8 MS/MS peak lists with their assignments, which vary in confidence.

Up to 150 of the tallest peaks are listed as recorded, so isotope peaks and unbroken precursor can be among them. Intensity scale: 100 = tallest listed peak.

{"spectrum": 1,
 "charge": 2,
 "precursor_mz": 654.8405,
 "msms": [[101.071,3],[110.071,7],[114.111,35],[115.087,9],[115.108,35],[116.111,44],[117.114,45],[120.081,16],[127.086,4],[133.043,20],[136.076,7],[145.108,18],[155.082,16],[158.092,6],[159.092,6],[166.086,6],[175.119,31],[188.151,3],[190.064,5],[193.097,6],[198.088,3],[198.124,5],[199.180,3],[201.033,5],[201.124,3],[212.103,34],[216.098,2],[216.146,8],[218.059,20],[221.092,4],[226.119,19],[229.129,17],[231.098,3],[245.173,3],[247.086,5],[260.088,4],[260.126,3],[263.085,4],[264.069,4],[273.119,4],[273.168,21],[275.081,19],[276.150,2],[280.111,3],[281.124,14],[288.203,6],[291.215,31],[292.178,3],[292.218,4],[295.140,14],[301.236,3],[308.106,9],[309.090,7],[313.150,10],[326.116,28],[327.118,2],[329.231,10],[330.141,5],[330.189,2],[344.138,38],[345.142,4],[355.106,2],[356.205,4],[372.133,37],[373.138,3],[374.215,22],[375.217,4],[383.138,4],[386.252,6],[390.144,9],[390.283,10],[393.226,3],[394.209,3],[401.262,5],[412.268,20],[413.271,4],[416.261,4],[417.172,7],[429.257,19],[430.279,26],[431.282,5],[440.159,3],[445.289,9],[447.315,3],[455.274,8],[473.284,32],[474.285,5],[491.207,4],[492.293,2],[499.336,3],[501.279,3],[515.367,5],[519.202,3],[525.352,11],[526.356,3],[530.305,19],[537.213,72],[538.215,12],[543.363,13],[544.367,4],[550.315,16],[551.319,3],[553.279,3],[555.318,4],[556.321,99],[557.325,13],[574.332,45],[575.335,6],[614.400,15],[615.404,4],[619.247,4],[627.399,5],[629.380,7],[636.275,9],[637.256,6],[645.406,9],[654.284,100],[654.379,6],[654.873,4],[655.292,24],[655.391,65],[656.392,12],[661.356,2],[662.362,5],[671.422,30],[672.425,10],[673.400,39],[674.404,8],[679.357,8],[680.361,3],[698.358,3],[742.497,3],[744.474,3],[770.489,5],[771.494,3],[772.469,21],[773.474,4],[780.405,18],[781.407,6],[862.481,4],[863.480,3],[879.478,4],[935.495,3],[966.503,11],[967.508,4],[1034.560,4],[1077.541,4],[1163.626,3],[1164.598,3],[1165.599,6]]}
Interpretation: (+144.10)-QTVTVVPGGC(+57.02)F
Probability correct: 99%
Mass error: -0.1 ppm
Specificity: one end was not made by the enzyme
Ions assigned: Imm-Q (101.071); tag reporter (114.111); tag reporter (115.108); tag reporter (116.111); tag reporter (117.114); Imm-F (120.081); Imm-C(cam) (133.043); whole tag (145.108); y1+ (166.086); int PGG (212.103); a1+ (245.173); b1+ (273.168); int GGC(+57.02) (275.081); y2-H2O+ (308.106); y2+ (326.116); y2+ isotope (327.118); b2-H2O+ (356.205); int PGGC(+57.02) (372.133); int PGGC(+57.02) isotope (373.138); b2+ (374.215); b2+ isotope (375.217); y3+ (383.138); y4+ (440.159); a3+ (445.289); b3-H2O+ (455.274); b3+ (473.284); b3+ isotope (474.285); y5+ (537.213); y5+ isotope (538.215); b4-H2O+ (556.321); b4-H2O+ isotope (557.325); b4+ (574.332); b4+ isotope (575.335); y6+ (636.275); a5+ (645.406); b5+ (673.400); b5+ isotope (674.404); a6+ (744.474); b6+ (772.469); b6+ isotope (773.474)

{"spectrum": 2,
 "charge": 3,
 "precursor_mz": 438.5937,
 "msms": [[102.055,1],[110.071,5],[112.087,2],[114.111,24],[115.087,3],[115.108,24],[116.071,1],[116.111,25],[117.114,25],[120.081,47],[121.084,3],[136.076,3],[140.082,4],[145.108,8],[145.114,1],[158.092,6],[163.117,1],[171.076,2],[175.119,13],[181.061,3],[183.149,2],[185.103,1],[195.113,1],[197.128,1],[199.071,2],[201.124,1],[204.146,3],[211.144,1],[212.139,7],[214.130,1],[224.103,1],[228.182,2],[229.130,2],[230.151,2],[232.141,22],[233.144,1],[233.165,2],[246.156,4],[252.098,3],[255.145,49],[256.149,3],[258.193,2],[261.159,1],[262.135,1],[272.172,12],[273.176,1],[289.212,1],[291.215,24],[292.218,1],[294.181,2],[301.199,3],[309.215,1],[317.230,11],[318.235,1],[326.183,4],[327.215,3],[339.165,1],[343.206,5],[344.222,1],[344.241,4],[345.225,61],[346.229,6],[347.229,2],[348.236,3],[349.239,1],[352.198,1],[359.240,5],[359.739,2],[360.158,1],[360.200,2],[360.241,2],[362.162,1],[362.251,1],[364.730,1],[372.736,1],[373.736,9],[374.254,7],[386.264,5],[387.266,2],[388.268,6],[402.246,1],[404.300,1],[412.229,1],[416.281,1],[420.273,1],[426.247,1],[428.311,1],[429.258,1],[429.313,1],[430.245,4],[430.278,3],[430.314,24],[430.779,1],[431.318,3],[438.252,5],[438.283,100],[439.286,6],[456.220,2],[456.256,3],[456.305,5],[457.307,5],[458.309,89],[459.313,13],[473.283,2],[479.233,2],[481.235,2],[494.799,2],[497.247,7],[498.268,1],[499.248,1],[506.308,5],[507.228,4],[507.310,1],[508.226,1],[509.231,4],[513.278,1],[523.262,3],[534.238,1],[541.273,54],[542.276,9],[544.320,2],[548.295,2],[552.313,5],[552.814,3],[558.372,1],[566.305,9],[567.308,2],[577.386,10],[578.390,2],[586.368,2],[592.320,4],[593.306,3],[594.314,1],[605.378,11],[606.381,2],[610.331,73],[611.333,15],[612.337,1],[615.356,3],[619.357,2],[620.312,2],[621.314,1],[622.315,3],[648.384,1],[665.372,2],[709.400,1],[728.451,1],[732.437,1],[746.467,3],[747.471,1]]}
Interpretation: (+144.10)-SILFVPT(-18.01)SAPR
Probability correct: 70%
Next best: (+144.10)-SILFVPTS(-18.01)APR [15%]
The site of the modification is ambiguous.
Ions assigned for the first candidate: Imm-R-NH3 (112.087); tag reporter (114.111); tag reporter (115.108); tag reporter (116.111); tag reporter (117.114); Imm-F (120.081); Imm-F isotope (121.084); whole tag (145.108); y1-NH3+ (158.092); int T(-18.01)S (171.076); y1+ (175.119); int VP (197.128); a1+ (204.146); b1+ (232.141); b1+ isotope (233.144); int LF-CO (233.165); y2-NH3+ (255.145); y2-NH3+ isotope (256.149); int LF (261.159); y2+ (272.172); y2+ isotope (273.176); a2+ (317.230); a2+ isotope (318.235); y3-NH3+ (326.183); b2-H2O+ (327.215); int PT(-18.01)SA (339.165); y3+ (343.206); b2+ (345.225); b2+ isotope (346.229); b2+ 2nd isotope (347.229); y4-H2O+ (412.229); y4+ (430.245); a3+ (430.314); a3+ isotope (431.318); b3+ (458.309); b3+ isotope (459.313); y5+ (513.278); a4+ (577.386); a4+ isotope (578.390); y6-H2O+ (592.320); y6-NH3+ (593.306); y6-NH3+ isotope (594.314); b4+ (605.378); b4+ isotope (606.381); y6+ (610.331); y6+ isotope (611.333); y6+ 2nd isotope (612.337); y7+ (709.400)

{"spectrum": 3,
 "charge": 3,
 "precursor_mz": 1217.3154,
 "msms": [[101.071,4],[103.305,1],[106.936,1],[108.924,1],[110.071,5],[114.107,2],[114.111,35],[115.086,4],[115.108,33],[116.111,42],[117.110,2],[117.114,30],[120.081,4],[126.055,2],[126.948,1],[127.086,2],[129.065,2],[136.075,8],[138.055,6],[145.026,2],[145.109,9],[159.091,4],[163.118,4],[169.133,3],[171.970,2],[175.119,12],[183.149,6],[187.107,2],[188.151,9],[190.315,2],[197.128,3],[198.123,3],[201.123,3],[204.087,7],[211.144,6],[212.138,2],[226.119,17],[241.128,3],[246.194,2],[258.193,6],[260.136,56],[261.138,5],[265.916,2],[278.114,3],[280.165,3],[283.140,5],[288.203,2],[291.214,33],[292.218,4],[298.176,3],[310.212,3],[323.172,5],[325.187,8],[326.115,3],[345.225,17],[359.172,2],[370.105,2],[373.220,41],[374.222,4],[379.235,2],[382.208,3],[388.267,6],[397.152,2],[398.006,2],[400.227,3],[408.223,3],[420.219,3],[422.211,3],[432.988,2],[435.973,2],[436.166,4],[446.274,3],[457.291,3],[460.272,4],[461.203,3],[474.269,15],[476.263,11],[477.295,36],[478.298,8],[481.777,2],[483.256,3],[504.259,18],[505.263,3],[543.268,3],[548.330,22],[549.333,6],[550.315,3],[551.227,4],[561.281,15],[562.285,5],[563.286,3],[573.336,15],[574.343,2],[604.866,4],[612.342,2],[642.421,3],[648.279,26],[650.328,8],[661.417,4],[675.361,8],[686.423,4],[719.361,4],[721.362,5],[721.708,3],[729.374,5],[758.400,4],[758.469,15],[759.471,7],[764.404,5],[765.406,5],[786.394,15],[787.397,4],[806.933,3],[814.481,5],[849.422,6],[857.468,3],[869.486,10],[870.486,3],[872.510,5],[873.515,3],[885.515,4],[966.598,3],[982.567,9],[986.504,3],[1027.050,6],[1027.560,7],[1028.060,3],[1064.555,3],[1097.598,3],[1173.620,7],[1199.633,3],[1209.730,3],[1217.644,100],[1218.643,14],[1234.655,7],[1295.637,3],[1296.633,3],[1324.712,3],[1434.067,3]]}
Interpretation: (+144.10)-DIMGPQVTPVLSVDTRPVGYSASVYNPLAWK(+144.10) as its M+1 isotope
Probability correct: 90%
Ions assigned: Imm-Q (101.071); tag reporter (114.107); tag reporter (114.111); tag reporter (115.108); tag reporter (116.111); tag reporter (117.110); tag reporter (117.114); Imm-Y (136.075); whole tag (145.109); Imm-W (159.091); int PV-CO (169.133); int PL-CO (183.149); int SV (187.107); int PV (197.128); int PQ-CO (198.123); int VT (201.123); int PL (211.144); int PQ (226.119); b1+ (260.136); b1+ isotope (261.138); int YN (278.114); int VTP-H2O (280.165); int GPQ (283.140); y1+ (291.214); y1+ isotope (292.218); int VTP (298.176); int PVL (310.212); int PQV (325.187); a2+ (345.225); b2+ (373.220); b2+ isotope (374.222); int GPQV (382.208); y2-NH3+ (460.272); a3+ (476.263); y2+ (477.295); y2+ isotope (478.298); b3+ (504.259); b3+ isotope (505.263); b4-H2O+ (543.268); y3+ (548.330); y3+ isotope (549.333); b4+ (561.281); b4+ isotope (562.285); b4+ 2nd isotope (563.286); y4+ (661.417); a6+ (758.400); y5+ (758.469); y5+ isotope (759.471); b6+ (786.394); b6+ isotope (787.397); y6+ (872.510); y6+ isotope (873.515); b8+ (986.504); y17++ (1027.050); y17++ isotope (1027.560); y17++ 2nd isotope (1028.060)

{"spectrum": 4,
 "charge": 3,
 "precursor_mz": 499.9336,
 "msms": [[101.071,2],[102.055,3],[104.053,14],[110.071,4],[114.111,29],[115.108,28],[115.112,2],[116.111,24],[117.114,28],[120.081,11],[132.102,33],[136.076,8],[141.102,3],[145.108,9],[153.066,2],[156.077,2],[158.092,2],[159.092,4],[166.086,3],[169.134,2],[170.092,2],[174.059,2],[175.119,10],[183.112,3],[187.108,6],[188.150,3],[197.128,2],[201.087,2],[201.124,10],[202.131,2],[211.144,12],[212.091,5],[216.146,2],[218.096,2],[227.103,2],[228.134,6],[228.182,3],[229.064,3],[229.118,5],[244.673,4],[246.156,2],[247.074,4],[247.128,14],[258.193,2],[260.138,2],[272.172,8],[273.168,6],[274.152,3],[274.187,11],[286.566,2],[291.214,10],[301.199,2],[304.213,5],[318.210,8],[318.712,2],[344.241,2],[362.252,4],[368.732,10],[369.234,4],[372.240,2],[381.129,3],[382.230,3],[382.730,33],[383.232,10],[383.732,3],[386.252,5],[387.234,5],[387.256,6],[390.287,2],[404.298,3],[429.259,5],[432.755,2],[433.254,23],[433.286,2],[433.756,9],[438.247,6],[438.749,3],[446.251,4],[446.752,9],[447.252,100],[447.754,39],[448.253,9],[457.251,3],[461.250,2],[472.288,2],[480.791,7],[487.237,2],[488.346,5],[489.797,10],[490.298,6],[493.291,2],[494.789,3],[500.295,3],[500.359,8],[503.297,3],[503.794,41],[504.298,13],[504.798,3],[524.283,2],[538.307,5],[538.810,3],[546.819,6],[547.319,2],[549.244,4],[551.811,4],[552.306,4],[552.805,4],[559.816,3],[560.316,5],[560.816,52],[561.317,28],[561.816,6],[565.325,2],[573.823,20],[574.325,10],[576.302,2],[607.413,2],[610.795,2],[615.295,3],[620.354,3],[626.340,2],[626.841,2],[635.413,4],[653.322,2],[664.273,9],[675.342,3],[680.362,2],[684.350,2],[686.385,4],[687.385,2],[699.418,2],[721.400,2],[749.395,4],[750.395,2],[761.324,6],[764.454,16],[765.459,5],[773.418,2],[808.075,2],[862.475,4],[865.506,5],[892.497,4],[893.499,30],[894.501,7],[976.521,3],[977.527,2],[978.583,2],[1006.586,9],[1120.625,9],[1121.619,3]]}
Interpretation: (+144.10)-AK(+144.10)FEELNMDL
Probability correct: 99%
Mass error: +0.1 ppm
Specificity: one end was not made by the enzyme
Ions assigned: Imm-E (102.055); Imm-M (104.053); tag reporter (114.111); tag reporter (115.108); tag reporter (115.112); tag reporter (116.111); tag reporter (117.114); Imm-F (120.081); y1+ (132.102); whole tag (145.108); a1+ (188.150); b1+ (216.146); int LN (228.134); y2-H2O+ (229.118); b2++ (244.673); int MD (247.074); y2+ (247.128); b3++ (318.210); b3++ isotope (318.712); b4++ (382.730); b4++ isotope (383.232); b4++ 2nd isotope (383.732); b5-H2O++ (438.247); b5-H2O++ isotope (438.749); b5++ (447.252); b5++ isotope (447.754); b5++ 2nd isotope (448.253); b2+ (488.346); b6-H2O++ (494.789); b6++ (503.794); b6++ isotope (504.298); b6++ 2nd isotope (504.798); b7-H2O++ (551.811); b7++ (560.816); b7++ isotope (561.317); b7++ 2nd isotope (561.816); a3+ (607.413); b8++ (626.340); b8++ isotope (626.841); b3+ (635.413); b9-NH3++ (675.342); p++ (749.395); b4+ (764.454); b4+ isotope (765.459); a5+ (865.506); b5+ (893.499); b5+ isotope (894.501); a6+ (978.583); b6+ (1006.586); b7+ (1120.625); b7+ isotope (1121.619)

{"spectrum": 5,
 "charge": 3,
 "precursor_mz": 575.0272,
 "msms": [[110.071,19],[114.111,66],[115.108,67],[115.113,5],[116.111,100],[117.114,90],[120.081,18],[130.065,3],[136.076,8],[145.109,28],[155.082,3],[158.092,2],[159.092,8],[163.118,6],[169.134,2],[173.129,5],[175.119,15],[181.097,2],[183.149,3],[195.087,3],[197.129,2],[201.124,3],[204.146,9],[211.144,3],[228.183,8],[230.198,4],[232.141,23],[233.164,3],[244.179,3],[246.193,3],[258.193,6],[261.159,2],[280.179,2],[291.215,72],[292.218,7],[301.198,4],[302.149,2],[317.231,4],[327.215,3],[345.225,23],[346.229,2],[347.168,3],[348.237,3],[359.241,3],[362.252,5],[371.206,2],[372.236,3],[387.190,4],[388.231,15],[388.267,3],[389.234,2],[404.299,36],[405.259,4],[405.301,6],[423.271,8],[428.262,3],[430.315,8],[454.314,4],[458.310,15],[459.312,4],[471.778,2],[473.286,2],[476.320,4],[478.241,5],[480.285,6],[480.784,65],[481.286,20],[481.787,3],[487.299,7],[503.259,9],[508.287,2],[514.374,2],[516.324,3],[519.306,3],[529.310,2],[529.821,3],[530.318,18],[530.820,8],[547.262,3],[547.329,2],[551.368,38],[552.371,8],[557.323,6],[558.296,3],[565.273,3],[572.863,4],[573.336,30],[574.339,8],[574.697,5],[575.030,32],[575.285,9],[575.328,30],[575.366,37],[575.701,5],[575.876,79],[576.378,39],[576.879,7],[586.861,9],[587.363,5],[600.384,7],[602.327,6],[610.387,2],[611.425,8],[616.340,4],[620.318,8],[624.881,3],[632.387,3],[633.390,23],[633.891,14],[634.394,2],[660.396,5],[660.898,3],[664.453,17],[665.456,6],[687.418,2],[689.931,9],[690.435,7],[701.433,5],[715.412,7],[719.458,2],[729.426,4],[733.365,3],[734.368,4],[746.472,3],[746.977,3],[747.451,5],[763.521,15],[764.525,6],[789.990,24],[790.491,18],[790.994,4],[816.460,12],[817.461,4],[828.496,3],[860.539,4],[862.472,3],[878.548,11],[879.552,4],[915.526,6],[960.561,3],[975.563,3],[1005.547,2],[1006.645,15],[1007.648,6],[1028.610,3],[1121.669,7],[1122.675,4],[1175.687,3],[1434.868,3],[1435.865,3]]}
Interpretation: (+144.10)-SLLN(+0.98)K(+144.10)DVIFLK(+144.10)
Probability correct: 99%
Mass error: -3.4 ppm
Ions assigned: tag reporter (114.111); tag reporter (115.108); tag reporter (115.113); tag reporter (116.111); tag reporter (117.114); Imm-F (120.081); whole tag (145.109); a1+ (204.146); b1+ (232.141); int IF-CO (233.164); int IF (261.159); y1+ (291.215); y1+ isotope (292.218); a2+ (317.231); b2-H2O+ (327.215); b2+ (345.225); b2+ isotope (346.229); int N(+0.98)K(+144.10) (388.231); int N(+0.98)K(+144.10) isotope (389.234); y2+ (404.299); y2+ isotope (405.301); b5++ (423.271); a3+ (430.315); b3+ (458.310); b3+ isotope (459.312); b6-H2O++ (471.778); b6++ (480.784); b6++ isotope (481.286); b6++ 2nd isotope (481.787); int K(+144.10)DV (487.299); int N(+0.98)K(+144.10)D (503.259); b7++ (530.318); b7++ isotope (530.820); y3+ (551.368); y3+ isotope (552.371); b4+ (573.336); b4+ isotope (574.339); p+++ (575.030); p+++ isotope (575.366); p+++ 2nd isotope (575.701); b8++ (586.861); b8++ isotope (587.363); int K(+144.10)DVI (600.384); int N(+0.98)K(+144.10)DV (602.327); int LN(+0.98)K(+144.10)D (616.340); y8-NH3++ (624.881); y8++ (633.390); y8++ isotope (633.891); y8++ 2nd isotope (634.394); b9++ (660.396); b9++ isotope (660.898); y4+ (664.453); y4+ isotope (665.456); y9++ (689.931); y9++ isotope (690.435); y10++ (746.472); y10++ isotope (746.977); y5+ (763.521); y5+ isotope (764.525); y6-H2O+ (860.539); y6+ (878.548); y6+ isotope (879.552); b6+ (960.561)

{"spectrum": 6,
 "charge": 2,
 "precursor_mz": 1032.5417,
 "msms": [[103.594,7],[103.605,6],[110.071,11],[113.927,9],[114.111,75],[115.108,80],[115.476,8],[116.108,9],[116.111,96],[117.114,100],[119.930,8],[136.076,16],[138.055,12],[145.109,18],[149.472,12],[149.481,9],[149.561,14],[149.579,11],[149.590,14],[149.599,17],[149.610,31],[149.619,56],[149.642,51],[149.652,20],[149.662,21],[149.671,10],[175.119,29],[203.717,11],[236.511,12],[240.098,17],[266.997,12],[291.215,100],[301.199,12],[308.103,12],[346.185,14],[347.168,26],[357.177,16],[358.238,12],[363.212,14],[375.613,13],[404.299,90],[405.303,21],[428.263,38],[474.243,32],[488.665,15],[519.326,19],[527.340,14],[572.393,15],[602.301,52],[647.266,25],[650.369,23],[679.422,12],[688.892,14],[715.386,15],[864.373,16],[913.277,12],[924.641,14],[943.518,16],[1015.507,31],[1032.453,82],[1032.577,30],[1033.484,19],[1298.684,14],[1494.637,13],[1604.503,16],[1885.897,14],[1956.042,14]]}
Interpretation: (+144.10)-SNQQLENDLNLMDIK(+144.10) as its M+1 isotope
Probability correct: 98%
Ions assigned: tag reporter (114.111); tag reporter (115.108); tag reporter (116.108); tag reporter (116.111); tag reporter (117.114); whole tag (145.109); y1+ (291.215); b2+ (346.185); int LEN (357.177); y2+ (404.299); y2+ isotope (405.303); b3+ (474.243); y3+ (519.326); b4+ (602.301); y4+ (650.369); b5+ (715.386)

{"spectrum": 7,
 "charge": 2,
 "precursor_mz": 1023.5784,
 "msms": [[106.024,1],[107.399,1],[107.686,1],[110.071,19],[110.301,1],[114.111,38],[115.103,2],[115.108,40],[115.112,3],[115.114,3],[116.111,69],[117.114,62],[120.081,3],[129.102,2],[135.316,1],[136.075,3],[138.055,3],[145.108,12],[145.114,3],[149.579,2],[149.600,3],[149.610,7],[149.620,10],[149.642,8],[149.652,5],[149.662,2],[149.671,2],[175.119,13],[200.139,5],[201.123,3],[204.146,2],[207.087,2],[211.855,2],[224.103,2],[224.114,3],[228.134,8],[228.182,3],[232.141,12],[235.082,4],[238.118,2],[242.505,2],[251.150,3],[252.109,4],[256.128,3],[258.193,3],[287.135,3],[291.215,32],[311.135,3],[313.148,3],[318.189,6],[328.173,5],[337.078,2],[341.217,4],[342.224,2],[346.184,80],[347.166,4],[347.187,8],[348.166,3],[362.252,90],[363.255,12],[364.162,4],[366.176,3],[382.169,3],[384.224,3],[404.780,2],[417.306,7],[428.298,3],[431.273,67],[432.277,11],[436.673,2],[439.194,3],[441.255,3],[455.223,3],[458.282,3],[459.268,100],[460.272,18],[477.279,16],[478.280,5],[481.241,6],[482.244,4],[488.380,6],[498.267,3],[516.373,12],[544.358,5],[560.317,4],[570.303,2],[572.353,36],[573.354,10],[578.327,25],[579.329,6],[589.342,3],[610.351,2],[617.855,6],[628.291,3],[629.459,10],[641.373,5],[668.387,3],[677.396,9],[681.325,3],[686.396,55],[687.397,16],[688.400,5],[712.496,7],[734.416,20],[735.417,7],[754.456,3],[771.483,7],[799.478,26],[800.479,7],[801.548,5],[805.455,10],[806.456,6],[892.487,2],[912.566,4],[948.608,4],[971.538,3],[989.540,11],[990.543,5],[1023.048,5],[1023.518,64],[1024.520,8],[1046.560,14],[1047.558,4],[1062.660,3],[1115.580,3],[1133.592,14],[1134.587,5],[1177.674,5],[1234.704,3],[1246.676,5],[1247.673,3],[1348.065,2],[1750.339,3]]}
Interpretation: (+144.10)-SNIINLLSGPSAGVTDAK(+144.10) as its M+1 isotope
Probability correct: 99%
Ions assigned: tag reporter (114.111); tag reporter (115.103); tag reporter (115.108); tag reporter (115.112); tag reporter (115.114); tag reporter (116.111); tag reporter (117.114); whole tag (145.108); int NI-CO (200.139); int LS (201.123); a1+ (204.146); int NI (228.134); b1+ (232.141); int PSA-H2O (238.118); int PSA (256.128); y1+ (291.215); int GPSA (313.148); a2+ (318.189); b2-H2O+ (328.173); int NII (341.217); b2+ (346.184); b2+ isotope (347.187); y2+ (362.252); y2+ isotope (363.255); a3+ (431.273); a3+ isotope (432.277); b3-H2O+ (441.255); b3+ (459.268); b3+ isotope (460.272); y3+ (477.279); y3+ isotope (478.280); a4+ (544.358); y4-H2O+ (560.317); b4+ (572.353); b4+ isotope (573.354); y4+ (578.327); y4+ isotope (579.329); b5-H2O+ (668.387); y5+ (677.396); b5+ (686.396); b5+ isotope (687.397); b5+ 2nd isotope (688.400); y6+ (734.416); y6+ isotope (735.417); a6+ (771.483); b6+ (799.478); b6+ isotope (800.479); y7+ (805.455); y7+ isotope (806.456); y8+ (892.487); b7+ (912.566); y9+ (989.540); y9+ isotope (990.543); y10+ (1046.560); y10+ isotope (1047.558); y11-H2O+ (1115.580); y11+ (1133.592); y11+ isotope (1134.587); y12+ (1246.676); y12+ isotope (1247.673)

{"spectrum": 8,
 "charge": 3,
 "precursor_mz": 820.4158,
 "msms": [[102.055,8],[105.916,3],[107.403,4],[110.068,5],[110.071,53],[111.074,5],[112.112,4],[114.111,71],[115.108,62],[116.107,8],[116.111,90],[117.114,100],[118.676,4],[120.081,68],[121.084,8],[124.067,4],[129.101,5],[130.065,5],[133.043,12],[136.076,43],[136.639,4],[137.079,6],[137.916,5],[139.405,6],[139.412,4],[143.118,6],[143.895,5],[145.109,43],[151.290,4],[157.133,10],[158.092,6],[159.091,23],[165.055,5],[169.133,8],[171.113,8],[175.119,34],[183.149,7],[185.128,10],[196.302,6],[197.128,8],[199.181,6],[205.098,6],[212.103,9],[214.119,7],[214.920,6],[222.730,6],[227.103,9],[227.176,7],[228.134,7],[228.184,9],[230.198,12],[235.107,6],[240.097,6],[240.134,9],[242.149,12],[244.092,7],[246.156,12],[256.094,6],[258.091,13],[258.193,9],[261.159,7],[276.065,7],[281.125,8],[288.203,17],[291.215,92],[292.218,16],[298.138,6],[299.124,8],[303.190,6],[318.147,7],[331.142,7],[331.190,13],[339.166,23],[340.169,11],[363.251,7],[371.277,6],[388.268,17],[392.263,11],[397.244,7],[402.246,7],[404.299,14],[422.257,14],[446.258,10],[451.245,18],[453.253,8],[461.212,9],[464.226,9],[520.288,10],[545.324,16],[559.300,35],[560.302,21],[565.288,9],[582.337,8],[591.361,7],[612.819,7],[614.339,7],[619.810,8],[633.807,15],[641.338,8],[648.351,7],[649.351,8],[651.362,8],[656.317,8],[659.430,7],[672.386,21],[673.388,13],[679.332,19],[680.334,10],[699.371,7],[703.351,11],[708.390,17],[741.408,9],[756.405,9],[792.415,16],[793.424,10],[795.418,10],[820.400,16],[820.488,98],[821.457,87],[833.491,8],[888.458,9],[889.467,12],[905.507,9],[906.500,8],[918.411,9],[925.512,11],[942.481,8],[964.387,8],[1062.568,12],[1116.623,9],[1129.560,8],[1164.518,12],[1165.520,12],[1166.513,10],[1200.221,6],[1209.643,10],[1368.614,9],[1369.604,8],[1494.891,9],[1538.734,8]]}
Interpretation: (+144.10)-WIDLSEC(+57.02)DFGLALLNNC(+57.02)K(+144.10) as its M+3 isotope
Probability correct: 99%
Ions assigned: Imm-E (102.055); tag reporter (114.111); tag reporter (115.108); tag reporter (116.107); tag reporter (116.111); tag reporter (117.114); Imm-F (120.081); Imm-F isotope (121.084); Imm-C(cam) (133.043); whole tag (145.109); Imm-W (159.091); int GLA (242.149); y1+ (291.215); y1+ isotope (292.218); a1+ (303.190); b1+ (331.190); y2+ (451.245); y6++ (453.253); b3+ (559.300); b3+ isotope (560.302); y3+ (565.288); b4+ (672.386); b4+ isotope (673.388); y4+ (679.332); y4+ isotope (680.334); b5-H2O+ (741.408); y5+ (792.415); y5+ isotope (793.424); b6+ (888.458); b6+ isotope (889.467); y6+ (905.507)

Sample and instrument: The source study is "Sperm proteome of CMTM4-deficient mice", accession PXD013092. The sample was taken from Mus musculus. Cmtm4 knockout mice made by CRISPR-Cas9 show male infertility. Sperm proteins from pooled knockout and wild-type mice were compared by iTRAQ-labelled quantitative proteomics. Sample conditions: material: sperm; itraq mix: Cmtm4 knockout and wild type. The proteins were cleaved with trypsin. Acquisition was done on Q Exactive.